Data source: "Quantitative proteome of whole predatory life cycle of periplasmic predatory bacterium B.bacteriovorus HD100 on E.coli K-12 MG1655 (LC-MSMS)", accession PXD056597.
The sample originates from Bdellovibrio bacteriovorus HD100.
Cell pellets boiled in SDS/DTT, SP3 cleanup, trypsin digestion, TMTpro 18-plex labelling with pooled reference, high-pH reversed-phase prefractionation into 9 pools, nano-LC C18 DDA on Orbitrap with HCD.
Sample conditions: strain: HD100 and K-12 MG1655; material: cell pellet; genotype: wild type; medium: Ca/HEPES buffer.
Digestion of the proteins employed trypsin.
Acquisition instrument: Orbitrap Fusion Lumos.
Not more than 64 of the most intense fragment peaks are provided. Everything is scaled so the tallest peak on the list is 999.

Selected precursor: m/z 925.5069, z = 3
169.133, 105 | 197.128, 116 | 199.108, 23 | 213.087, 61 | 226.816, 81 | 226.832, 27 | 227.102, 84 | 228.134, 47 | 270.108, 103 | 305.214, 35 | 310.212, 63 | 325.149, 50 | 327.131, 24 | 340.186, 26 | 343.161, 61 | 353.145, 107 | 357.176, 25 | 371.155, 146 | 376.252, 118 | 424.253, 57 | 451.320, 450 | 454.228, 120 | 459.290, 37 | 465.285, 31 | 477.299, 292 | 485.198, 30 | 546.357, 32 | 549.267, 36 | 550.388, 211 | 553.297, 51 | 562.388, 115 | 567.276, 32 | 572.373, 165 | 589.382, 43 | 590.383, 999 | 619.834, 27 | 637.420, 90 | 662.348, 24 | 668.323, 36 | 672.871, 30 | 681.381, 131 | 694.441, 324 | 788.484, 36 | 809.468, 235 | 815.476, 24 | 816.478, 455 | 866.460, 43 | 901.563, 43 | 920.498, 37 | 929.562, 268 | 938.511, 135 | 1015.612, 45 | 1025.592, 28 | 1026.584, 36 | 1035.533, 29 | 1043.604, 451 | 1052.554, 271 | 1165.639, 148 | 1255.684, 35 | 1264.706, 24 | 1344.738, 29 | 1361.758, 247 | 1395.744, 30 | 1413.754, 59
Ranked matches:
1. (tmtpro)-ATIPEINPDGTPVLNEDGSVK(tmtpro) (99%)
Elemental formula: C109[13C]14H202N26[15N]4O41 | Mass error: -0.2 ppm | Intensity explained: 92% | Cleavages seen: 17 of 20 | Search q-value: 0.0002 | From protein: L,D-TPase catalytic domain-containing protein (Bd3176, Q6MII1) | Position in protein: 219-239 | Precursor neutral mass: 2773.499 Da | Order not fixed by the main ion series: P4-E5, P8-D9, G10-T11
Peak labels:
590.38  b3
816.48  b5
1043.60  b7
451.32  y1
694.44  y4
477.30  b2
1052.55  y7
929.56  b6
1361.76  y10
809.47  y5
550.39  y2
572.37  b3-H2O
1165.64  y8
371.16  internal-PDGT
938.51  y6
681.38  y10²⁺
454.23  internal-PEIN
376.25  b1
197.13  internal-PV
562.39  a3
169.13  internal-PV-CO
270.11  internal-PDG
637.42  y3
227.10  internal-PE
310.21  y3-H2O²⁺
213.09  internal-PD
1413.75  b11
424.25  internal-PVLN
553.30  internal-PVLNE
228.13  internal-IN
1015.61  a7
901.56  a6
866.46  y14²⁺
459.29  b2-H2O
920.50  y6-H2O
668.32  internal-PVLNED
1026.58  b7-NH3
788.48  a5
1255.68  b9
305.21  cleaved tag
567.28  internal-PDGTPV
672.87  y10-NH3²⁺
1395.74  b11-H2O
1035.53  y7-NH3
1344.74  y10-NH3
1025.59  b7-H2O
340.19  internal-IPE
357.18  internal-EIN
327.13  internal-NPD
1264.71  y9
199.11  internal-TP